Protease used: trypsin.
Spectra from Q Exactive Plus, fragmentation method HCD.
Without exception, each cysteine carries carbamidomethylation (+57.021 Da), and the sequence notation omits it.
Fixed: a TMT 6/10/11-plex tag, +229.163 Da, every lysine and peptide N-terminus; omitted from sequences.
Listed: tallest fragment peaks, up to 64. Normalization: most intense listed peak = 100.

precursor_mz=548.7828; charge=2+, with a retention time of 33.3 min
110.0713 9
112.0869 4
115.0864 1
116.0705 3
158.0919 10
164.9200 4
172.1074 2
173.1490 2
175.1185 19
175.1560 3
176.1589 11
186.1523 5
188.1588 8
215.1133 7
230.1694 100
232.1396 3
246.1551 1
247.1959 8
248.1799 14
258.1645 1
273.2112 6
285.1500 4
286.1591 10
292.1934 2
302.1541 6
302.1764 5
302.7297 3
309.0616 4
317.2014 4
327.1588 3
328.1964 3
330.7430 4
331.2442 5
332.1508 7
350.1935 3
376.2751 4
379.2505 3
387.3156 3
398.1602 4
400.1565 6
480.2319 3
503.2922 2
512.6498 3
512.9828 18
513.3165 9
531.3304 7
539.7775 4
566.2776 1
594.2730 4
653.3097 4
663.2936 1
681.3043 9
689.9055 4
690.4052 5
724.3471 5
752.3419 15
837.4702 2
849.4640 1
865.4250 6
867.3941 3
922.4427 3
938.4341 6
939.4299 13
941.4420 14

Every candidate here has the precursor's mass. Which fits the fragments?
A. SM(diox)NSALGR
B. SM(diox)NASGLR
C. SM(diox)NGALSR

Answer: A, SM(diox)NSALGR. b and y ions with a match: 10 for A, 7 for B and 6 for C.

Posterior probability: 90%
Assigned peaks: imm(R-NH3) = 112.0869, y1-NH3 = 158.0919, y1 = 175.1185, y2-NH3 = 215.1133, tag ion = 230.1694, y2 = 232.1396, b1 = 317.2014, y3-NH3 = 328.1964, b2 = 480.2319, y5 = 503.2922, precursor-H2O²⁺ = 539.7775, a3 = 566.2776, b3 = 594.2730, a4 = 653.3097, b4-H2O = 663.2936, b4 = 681.3043, a5 = 724.3471, b5 = 752.3419, b6 = 865.4250, b7 = 922.4427